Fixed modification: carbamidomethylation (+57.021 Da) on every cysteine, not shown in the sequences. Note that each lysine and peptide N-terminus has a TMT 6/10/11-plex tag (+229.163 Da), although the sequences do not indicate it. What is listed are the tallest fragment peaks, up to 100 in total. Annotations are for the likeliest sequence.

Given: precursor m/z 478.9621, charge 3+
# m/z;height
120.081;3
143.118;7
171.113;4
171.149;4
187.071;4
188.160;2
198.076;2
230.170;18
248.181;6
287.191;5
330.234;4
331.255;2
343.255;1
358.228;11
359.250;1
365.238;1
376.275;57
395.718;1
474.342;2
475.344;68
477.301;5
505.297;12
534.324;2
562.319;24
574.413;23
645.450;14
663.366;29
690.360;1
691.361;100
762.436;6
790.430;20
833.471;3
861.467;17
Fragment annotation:
691.361	b5
475.344	y2
376.275	y1
663.366	a5
562.319	b4
574.413	y3
790.430	b6
230.170	intact tag
861.467	b7
645.450	y4
505.297	b3
358.228	b2
143.118	int(VA-CO)
762.436	a6
287.191	b1
477.301	a3
171.113	int(VA)
330.234	a2
187.071	int(GE)
833.471	a7
120.081	immonium F
534.324	a4
359.250	y1-NH3
Peptide call: GAFGEVAVVK
Assignment confidence: secure
Lower-ranked matches: n/a
Theoretical neutral mass: 1433.8648 Da | Error: -0.2 ppm | Bonds covered: 9 of 9 | Stretches of unproven order: none

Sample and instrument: Sample origin: Homo sapiens. Sample conditions: material: lung tissue; clinical group: never-smoker lung adenocarcinoma without EGFR or ALK alteration; extract: tryptic peptides, high-pH reversed-phase fraction, global proteome; fraction: 7. Proteins were digested with trypsin. Fragmentation: HCD; instrument: Q Exactive.